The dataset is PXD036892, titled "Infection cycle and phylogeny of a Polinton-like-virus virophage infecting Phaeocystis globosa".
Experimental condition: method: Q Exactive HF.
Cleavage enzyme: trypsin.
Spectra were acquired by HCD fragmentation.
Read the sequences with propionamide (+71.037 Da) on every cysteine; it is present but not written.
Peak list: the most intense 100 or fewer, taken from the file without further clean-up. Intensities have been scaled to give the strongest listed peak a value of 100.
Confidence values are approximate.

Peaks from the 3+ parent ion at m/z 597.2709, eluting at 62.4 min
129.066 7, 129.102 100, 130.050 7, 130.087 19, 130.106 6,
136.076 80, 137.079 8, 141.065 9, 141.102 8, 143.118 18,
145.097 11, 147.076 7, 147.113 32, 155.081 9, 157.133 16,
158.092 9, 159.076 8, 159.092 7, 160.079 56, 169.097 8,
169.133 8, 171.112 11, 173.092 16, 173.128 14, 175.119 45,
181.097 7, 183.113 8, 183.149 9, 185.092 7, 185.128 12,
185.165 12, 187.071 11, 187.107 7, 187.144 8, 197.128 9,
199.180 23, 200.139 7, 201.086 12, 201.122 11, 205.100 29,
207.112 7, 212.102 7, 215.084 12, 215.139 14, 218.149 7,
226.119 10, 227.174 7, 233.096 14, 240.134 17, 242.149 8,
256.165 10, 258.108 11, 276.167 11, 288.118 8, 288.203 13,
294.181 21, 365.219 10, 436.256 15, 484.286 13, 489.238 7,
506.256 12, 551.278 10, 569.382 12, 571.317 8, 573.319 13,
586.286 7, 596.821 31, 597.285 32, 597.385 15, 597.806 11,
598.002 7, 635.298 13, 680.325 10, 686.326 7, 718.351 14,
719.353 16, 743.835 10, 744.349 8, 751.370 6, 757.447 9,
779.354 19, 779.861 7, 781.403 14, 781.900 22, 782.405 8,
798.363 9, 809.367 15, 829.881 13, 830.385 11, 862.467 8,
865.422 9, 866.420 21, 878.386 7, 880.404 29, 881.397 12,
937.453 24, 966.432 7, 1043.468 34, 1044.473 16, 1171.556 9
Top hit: MTADAEKYAEEDAAFK
Est. probability: 99%
Calculated mass: 1788.7876 Da; Explained intensity: 39%; Bond coverage: 14 of 15; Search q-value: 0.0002; Protein match: Heat shock protein 70 (PANT1444_LOCUS8544, A0A7S0EID2); Position in protein: 19-34; Stretches of unproven order: A5-E6
Fragment annotation: 129.10 -> y1-H2O, 136.08 -> imm. Y, 1043.47 -> y9, 147.11 -> y1, 205.10 -> a2, 880.40 -> y8, 294.18 -> y2, 130.09 -> y1-NH3, 779.35 -> y14++, 1044.47 -> y9 isotope, 436.26 -> y4, 809.37 -> y7, 233.10 -> b2, 829.88 -> y15++, 215.08 -> b2-H2O, 258.11 -> internal ADA, 830.39 -> y15++ isotope, 551.28 -> y5, 743.84 -> y13++, 365.22 -> y3, 680.33 -> y6, 1171.56 -> y10, 183.11 -> y3++, 288.12 -> internal TAD, 137.08 -> imm. Y isotope, 586.29 -> y10++, 779.86 -> y14++ isotope, 686.33 -> y12++, 130.11 -> y1-H2O isotope